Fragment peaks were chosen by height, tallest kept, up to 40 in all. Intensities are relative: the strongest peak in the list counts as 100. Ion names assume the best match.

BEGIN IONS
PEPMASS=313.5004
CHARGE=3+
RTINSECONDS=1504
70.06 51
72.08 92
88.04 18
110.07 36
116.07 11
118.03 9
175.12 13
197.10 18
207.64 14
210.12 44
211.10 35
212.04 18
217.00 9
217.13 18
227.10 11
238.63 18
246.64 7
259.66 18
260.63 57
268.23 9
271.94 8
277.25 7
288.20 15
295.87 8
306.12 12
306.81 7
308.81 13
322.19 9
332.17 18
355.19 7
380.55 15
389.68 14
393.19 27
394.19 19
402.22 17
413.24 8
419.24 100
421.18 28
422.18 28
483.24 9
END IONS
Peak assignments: y1 +R at 175.12, y2 +F at 322.19, y3 +P at 419.24, y3++ at 210.12, y4++ +V at 259.66, b2 +PE at 227.10, b4 +GH at 421.18, b4++ at 211.10, b5++ +V at 260.63, y3-NH3 at 402.22, a4 at 393.19, imm P at 70.06, imm V at 72.08, imm H at 110.07
ID: PEGHVPFR
Estimated probability: 95%
Error: +2.5 ppm; Share of listed intensity explained: 61%; Cleavages seen: 5 of 7; Observed mass: 937.479 Da; Stretches of unproven order: P1-E2, G3-H4

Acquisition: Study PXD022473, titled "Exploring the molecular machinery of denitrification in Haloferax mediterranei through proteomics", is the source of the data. Taxonomy: Haloferax mediterranei ATCC 33500. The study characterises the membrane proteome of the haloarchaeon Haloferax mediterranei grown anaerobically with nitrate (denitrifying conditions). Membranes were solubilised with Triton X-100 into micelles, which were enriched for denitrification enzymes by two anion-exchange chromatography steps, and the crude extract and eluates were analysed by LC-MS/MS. Recorded for this sample: strain: R-4 (ATCC 33500); material: membrane fraction (detergent micelles); genotype: wild type; treatment: anaerobic with 50 mM nitrate (denitrifying); time: 6 days anaerobic incubation; medium: 20% salt water with 0.5% yeast extract; extract: Triton X-100 solubilised membrane proteins; method: reversed-phase peptide LC, positive ESI QTOF, Auto MS/MS. Proteins were proteolysed with trypsin. Method used for fragmentation: CID.